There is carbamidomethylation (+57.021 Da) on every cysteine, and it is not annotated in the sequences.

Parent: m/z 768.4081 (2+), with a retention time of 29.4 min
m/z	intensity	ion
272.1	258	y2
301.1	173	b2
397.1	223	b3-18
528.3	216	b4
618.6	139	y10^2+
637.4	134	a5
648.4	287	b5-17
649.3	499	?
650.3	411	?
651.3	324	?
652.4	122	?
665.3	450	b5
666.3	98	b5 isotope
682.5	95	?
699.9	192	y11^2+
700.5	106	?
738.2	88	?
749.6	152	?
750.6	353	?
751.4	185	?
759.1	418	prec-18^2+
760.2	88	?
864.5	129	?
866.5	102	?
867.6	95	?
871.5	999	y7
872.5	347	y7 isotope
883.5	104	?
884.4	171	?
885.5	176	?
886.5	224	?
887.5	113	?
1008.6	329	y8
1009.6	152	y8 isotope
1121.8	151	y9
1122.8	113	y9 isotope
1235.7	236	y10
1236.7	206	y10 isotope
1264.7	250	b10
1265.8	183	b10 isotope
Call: HYNLHPLIFEPR
Reliability: 0.99
Close rivals: nothing close
Mods: none
Matched intensity: 61%
Bond coverage: 6 of 11
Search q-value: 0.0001
Neutral mass: 1534.802 Da

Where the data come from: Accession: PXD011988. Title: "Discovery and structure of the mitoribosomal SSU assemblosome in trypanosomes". The sample is from Trypanosoma brucei brucei TREU927. Enzymatic digestion was performed using trypsin. Acquired on LTQ Orbitrap Elite. Fragment tolerance: 0.5 m/z.